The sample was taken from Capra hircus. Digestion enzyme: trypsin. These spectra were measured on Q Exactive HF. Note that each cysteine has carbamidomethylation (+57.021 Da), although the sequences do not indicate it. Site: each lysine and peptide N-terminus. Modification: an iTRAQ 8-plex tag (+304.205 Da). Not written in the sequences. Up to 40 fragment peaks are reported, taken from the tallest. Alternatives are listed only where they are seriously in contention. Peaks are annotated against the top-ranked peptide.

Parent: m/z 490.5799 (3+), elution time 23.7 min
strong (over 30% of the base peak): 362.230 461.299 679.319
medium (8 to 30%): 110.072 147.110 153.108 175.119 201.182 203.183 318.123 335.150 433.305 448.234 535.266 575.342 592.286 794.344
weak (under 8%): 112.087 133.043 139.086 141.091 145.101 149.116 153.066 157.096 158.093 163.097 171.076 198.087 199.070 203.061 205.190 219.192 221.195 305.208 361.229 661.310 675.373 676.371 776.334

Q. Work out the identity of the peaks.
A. [(112.09, "immonium R-NH3"), (133.04, "immonium C(cam)"), (158.09, "y1-NH3"), (175.12, "y1"), (318.12, "y2-NH3"), (335.15, "y2"), (362.23, "b1"), (433.31, "a2"), (448.23, "y3"), (461.30, "b2"), (535.27, "y4"), (575.34, "b3"), (592.29, "y5"), (661.31, "y6-H2O"), (679.32, "y6"), (776.33, "y7-H2O"), (794.34, "y7")]

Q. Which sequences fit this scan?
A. GVNTDSGSICR
Est. probability: 0.99